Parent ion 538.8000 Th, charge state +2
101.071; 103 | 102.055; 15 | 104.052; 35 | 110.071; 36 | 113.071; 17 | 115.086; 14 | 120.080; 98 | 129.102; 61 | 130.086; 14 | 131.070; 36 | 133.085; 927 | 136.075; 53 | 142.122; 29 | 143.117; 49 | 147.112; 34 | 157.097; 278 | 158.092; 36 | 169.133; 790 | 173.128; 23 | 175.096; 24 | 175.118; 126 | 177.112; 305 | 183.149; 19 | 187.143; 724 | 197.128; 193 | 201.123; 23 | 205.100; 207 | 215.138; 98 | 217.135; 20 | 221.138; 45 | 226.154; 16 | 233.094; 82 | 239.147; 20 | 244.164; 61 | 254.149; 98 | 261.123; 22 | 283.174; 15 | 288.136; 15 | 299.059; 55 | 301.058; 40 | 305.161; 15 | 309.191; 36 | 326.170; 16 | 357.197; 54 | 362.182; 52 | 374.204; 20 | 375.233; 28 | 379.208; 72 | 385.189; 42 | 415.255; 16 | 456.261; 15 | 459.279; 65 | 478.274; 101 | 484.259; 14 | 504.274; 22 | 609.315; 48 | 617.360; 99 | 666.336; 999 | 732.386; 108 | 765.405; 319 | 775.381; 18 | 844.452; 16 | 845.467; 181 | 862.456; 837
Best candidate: TLPVGMVGFR 99%
PTMs: none
Chemical formula: C49H81N13O12S
Precursor mass error: +0.6 ppm
Explained intensity: 53%
Backbone bonds with an ion: 7 of 9
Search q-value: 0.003
Residues the ladder does not order: T1-L2, G8-F9
Matched peaks: Imm-M at 104.052, Imm-F at 120.080, int. VG-CO at 129.102, int. VG at 157.097, y(1)-NH3 at 158.092, y(1) at 175.118, a(2) at 187.143, b(2)-H2O at 197.128, b(2) at 215.138, int. PVG at 254.149, int. VGM at 288.136, y(5)++ at 305.161, y(3)-NH3 at 362.182, y(3) at 379.208, int. PVGM at 385.189, y(4) at 478.274, int. PVGMV at 484.259, y(5) at 609.315, y(6) at 666.336, y(7) at 765.405, y(8) at 862.456

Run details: Peptides were generated by digestion with trypsin. Measurements were performed with Q Exactive as the instrument. Note that fragments of known charge are reported as if singly charged.